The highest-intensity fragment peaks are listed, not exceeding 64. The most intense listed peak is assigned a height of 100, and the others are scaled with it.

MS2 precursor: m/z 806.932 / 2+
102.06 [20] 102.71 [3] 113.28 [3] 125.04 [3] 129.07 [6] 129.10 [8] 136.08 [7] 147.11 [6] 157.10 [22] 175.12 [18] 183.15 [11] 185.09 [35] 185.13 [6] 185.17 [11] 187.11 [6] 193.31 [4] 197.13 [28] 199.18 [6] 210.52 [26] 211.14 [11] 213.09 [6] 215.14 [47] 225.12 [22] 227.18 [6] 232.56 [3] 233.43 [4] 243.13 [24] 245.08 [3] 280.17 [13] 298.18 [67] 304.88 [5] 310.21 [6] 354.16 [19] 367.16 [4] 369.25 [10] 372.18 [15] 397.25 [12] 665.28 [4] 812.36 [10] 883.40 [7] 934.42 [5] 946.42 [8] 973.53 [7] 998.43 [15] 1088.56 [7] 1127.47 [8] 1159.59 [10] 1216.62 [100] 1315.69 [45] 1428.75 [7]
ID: SPIVGADENELSLIR
Confidence: 99%
Other possibilities: none found
Modified residues: none
Calculated mass: 1611.8468 Da
Share of listed intensity explained: 69%
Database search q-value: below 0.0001
Protein match: ATP-dependent helicase/nuclease subunit A (addA, P23478)
Neutral mass: 1611.849 Da
Assigned peaks:
- 102.06: immonium E
- 129.07: internal-GA
- 157.10: a2
- 175.12: y1
- 183.15: internal-PI-CO
- 185.09: b2
- 199.18: internal-LI-CO
- 211.14: internal-PI
- 215.14: internal-EL-CO
- 225.12: internal-EL-H2O
- 227.18: internal-LI
- 243.13: internal-EL
- 245.08: internal-DE
- 280.17: b3-H2O
- 298.18: b3
- 310.21: internal-PIV
- 369.25: a4
- 397.25: b4
- 973.53: y8
- 1088.56: y9
- 1159.59: y10
- 1216.62: y11
- 1315.69: y12

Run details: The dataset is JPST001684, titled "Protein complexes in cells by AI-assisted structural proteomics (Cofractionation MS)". The biological material was derived from Bacillus subtilis subsp. subtilis str. 168. Conditions of this sample: strain: 168. The enzyme used for digestion was trypsin. Source instrument: Q Exactive.